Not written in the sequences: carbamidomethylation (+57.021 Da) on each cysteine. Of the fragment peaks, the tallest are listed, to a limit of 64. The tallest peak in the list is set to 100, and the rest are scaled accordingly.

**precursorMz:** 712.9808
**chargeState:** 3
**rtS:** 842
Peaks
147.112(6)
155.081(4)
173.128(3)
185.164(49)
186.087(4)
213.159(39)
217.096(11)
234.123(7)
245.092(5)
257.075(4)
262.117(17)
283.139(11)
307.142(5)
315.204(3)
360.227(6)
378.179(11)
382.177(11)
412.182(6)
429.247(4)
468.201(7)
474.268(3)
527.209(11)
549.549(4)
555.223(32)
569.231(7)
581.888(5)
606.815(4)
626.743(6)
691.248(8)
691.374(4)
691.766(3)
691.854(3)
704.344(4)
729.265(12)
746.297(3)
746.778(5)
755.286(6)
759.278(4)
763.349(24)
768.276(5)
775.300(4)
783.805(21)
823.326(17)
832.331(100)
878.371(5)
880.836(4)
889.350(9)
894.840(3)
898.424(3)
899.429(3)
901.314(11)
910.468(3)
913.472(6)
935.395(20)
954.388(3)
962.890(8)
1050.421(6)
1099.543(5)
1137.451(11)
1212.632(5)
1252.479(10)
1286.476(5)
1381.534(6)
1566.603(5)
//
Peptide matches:
1. LVFNPGQEDSDGDGRGDACK (near certain)
Backbone bonds with an ion: 13 of 19
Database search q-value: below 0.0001
From protein: Thrombospondin-2 (THBS2, A0A8I3NB75)
Residues: 969-988
Observed mass: 2135.921 Da
Marked peaks: 147.112 = y1, 155.081 = int PG, 185.164 = a2, 186.087 = int GQ, 213.159 = b2, 234.123 = int FN-CO, 262.117 = int FN, 283.139 = int PGQ, 307.142 = y2, 360.227 = b3, 378.179 = y3, 382.177 = y7++, 412.182 = int PGQE, 468.201 = y9++, 474.268 = b4, 527.209 = int PGQED, 569.231 = y11++, 626.743 = y12++, 746.778 = y14-NH3++, 763.349 = y7, 783.805 = y15++, 823.326 = y16-H2O++, 832.331 = y16++, 878.371 = y8, 880.836 = y17-NH3++, 889.350 = y17++, 935.395 = y9, 962.890 = y18++, 1050.421 = y10, 1137.451 = y11, 1252.479 = y12, 1566.603 = y15

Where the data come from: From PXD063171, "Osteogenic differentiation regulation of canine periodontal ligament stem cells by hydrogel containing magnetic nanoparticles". The sample comes from Canis lupus lupus. Recorded for this sample: material: periodontal ligament stem cells. The protease here was trypsin. Instrument = Q Exactive.